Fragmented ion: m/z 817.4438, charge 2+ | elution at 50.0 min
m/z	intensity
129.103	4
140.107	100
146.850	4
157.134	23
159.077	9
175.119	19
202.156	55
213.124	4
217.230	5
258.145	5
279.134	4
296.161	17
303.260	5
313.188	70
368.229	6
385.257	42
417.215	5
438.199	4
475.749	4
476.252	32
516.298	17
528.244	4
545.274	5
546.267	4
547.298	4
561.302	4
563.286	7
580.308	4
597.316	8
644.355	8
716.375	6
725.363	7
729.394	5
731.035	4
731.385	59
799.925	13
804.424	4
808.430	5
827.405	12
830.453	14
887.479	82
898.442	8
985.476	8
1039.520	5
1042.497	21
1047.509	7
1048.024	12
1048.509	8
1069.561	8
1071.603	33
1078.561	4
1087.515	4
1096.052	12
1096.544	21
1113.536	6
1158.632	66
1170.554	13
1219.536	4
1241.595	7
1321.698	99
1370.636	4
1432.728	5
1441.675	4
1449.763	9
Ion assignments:
- y11, 1321.698
- y8, 887.479
- b2, 313.188
- y10, 1158.632
- y6, 731.385
- y3, 385.257
- y9, 1071.603
- b3, 476.252
- a1, 157.134
- y1, 175.119
- b2-NH3, 296.161
- y4, 516.298
- y7, 830.453
- y12, 1449.763
- y5, 644.355
- b4, 563.286
- y12-H2O^2, 716.375
- y3-NH3, 368.229
- y12-NH3, 1432.728
- b5-H2O, 729.394
- precursor-H2O^2, 808.430
- b4-H2O, 545.274
- b6, 804.424
First choice: K[Propionyl]QYSK[Propionyl]GVSQMPLR
Confidence in the match: high
Mods: propionylation on K1 and propionylation on K5 | Formula: C72H120N20O21S | Precursor mass error: +4.5 ppm | Backbone bonds with an ion: 11 of 12 | Source protein: Bifunctional purine biosynthesis protein ATIC (ATIC, P31939) | Location: 195-207 | Species: Homo sapiens | Measured neutral mass: 1632.873 Da | Order taken from the database: P11-L12

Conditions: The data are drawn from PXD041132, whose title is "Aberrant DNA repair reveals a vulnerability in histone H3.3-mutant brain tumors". The sample derives from Homo sapiens. Conditions of this sample: strain: U2OS; material: cells (histone gel bands from total extract). Proteins were cut into peptides with trypsin. Mass spectrometer Q Exactive HF, fragmentation HCD.